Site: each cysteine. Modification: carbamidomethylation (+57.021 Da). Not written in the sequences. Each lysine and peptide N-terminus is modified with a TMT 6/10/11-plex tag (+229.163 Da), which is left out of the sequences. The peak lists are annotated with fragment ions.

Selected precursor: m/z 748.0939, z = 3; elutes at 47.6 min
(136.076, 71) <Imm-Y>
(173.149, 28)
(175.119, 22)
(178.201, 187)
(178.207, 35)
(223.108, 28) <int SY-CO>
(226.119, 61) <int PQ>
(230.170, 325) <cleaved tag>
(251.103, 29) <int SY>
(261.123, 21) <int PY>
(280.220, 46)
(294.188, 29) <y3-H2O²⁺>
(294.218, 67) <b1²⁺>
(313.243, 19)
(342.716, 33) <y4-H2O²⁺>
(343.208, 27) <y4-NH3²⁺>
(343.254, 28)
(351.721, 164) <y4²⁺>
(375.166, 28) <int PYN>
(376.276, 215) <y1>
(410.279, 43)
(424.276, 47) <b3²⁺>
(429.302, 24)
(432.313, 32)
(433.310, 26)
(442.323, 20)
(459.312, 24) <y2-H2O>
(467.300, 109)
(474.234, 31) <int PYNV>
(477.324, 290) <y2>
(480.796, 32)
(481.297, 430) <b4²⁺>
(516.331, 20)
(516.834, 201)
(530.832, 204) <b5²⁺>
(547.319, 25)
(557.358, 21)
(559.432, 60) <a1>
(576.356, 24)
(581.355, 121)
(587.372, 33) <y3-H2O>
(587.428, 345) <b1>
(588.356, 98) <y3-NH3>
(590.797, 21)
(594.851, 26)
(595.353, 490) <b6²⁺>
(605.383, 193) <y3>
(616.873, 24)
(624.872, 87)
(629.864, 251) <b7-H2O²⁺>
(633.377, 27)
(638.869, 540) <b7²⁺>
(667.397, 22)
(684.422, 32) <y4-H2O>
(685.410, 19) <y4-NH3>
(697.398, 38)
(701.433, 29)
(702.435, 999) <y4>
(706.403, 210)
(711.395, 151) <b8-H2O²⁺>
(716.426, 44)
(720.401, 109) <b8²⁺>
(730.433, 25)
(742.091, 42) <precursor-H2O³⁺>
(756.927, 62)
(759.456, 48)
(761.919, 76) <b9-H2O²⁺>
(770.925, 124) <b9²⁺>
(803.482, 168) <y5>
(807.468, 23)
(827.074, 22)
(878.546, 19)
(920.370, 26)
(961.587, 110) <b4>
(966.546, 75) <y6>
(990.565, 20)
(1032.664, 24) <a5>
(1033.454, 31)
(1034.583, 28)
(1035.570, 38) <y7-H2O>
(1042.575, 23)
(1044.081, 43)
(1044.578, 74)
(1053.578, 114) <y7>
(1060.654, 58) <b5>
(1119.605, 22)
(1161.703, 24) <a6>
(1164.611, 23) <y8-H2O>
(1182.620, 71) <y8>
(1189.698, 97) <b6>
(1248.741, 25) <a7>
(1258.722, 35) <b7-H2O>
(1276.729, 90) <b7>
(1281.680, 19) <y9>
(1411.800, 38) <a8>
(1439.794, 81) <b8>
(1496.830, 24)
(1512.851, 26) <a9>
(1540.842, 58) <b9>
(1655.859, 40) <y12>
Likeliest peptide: KPYNVESYTPQTK
Confidence: 99%
Modified residues: only the fixed ones | Elemental formula: C94[13C]12H167N20[15N]3O29 | Calculated mass: 2241.2614 Da | Error: -0.7 ppm | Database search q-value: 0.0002 | Organism: Mus musculus

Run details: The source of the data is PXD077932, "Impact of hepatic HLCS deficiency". Sample origin: Mus musculus. The sample: run type: fraction series; material: liver; genotype: Hlcs floxed; time: 24 h fasted; tmt mix: eGFP-injected control and iCre-injected Hlcs liver knockout; fraction: 10. Digestion of the proteins employed trypsin. Spectra were recorded on Orbitrap Fusion Lumos using HCD fragmentation.